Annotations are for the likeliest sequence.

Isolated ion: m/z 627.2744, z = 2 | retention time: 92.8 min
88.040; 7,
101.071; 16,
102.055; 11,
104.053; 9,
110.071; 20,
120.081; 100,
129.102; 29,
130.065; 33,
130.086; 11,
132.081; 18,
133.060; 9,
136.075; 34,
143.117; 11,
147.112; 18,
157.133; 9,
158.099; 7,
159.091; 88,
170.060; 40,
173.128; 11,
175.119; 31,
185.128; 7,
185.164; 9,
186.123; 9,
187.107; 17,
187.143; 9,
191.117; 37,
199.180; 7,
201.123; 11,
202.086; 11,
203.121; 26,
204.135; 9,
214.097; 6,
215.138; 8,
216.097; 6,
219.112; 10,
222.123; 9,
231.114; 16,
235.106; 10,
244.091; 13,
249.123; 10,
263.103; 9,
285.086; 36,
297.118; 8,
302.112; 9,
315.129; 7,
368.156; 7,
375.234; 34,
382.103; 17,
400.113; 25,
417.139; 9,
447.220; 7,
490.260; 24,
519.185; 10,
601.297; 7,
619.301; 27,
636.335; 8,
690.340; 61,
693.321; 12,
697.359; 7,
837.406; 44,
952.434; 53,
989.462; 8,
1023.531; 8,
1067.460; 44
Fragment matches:
175.119 → y_1 +R
375.234 → y_3 +SL
490.260 → y_4 +D
619.301 → y_5 +E
690.340 → y_6 +A
837.406 → y_7 +F
952.434 → y_8 +D
1067.460 → y_9 +N[Deamidated]
302.112 → b_2 +WN[Deamidated]
417.139 → b_3 +D
601.297 → y_5-H2O
285.086 → b_2-NH3
400.113 → b_3-NH3
173.128 → internal-SL-CO
191.117 → internal-FA-CO
201.123 → internal-SL
219.112 → internal-FA
235.106 → internal-DF-CO
263.103 → internal-DF
88.040 → D immonium
102.055 → E immonium
120.081 → F immonium
159.091 → W immonium
Call: WN[Deamidated]DFAEDSLR
Certainty: 0.99
Theoretical neutral mass: 1252.5360 Da | Matched intensity: 57% | Bond coverage: 8 of 9 | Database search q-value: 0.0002 | Neutral mass: 1252.534 Da

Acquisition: The biological material was derived from Mus musculus. Proteins were cut into peptides with trypsin. MS instrument: Q Exactive Plus | fragmentation: HCD.